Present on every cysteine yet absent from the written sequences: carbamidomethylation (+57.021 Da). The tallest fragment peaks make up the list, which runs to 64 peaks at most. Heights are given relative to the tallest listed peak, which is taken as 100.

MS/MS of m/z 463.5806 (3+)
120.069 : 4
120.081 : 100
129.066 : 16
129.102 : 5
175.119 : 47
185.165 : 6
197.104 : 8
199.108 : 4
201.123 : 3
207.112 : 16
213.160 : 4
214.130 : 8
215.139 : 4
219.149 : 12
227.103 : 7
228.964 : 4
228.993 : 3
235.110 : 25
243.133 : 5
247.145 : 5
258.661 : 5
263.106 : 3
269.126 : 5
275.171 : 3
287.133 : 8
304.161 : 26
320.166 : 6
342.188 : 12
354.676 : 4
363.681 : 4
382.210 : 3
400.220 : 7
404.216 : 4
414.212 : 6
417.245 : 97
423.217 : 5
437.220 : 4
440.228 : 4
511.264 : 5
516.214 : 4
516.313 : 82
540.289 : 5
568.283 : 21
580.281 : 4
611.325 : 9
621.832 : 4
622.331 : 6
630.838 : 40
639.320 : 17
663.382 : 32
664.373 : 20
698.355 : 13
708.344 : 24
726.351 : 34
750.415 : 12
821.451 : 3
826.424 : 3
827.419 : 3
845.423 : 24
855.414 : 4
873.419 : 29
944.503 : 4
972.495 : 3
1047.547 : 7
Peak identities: 175.119 (y1+ +R) | 304.161 (y2+ +E) | 417.245 (y3+ +I) | 516.313 (y4+ +V) | 258.661 (y4++) | 663.382 (y5+ +F) | 750.415 (y6+ +S) | 821.451 (y7+ +A) | 1047.547 (y9+ +PE) | 630.838 (y11++ +GR) | 129.066 (b2+ +GA) | 342.188 (b4+ +GR) | 568.283 (b6+ +PE) | 639.320 (b7+ +A) | 320.166 (b7++) | 726.351 (b8+ +S) | 363.681 (b8++) | 873.419 (b9+ +F) | 972.495 (b10+ +V) | 287.133 (y2-NH3+) | 400.220 (y3-NH3+) | 621.832 (y11-H2O++) | 622.331 (y11-NH3++) | 708.344 (b8-H2O+) | 354.676 (b8-H2O++) | 855.414 (b9-H2O+) | 540.289 (a6+) | 611.325 (a7+) | 698.355 (a8+) | 845.423 (a9+) | 185.165 (internal VI-CO) | 199.108 (internal PE-CO) | 213.160 (internal VI) | 214.130 (internal GR) | 215.139 (internal IE-CO) | 219.149 (internal FV-CO) | 227.103 (internal PE) | 243.133 (internal IE) | 247.145 (internal FV) | 440.228 (internal GRPE) | 120.081 (imm F)
Call: GAGRPEASFVIER, 0.99
Mods: none
Share of listed intensity explained: 84%
Observed mass: 1387.720 Da

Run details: Sample conditions: organism: Metallosphaera javensis; material: whole cells; treatment: none (host monoculture). Proteolytic enzyme: trypsin. Instrument = Orbitrap Exploris 480; fragmentation = HCD.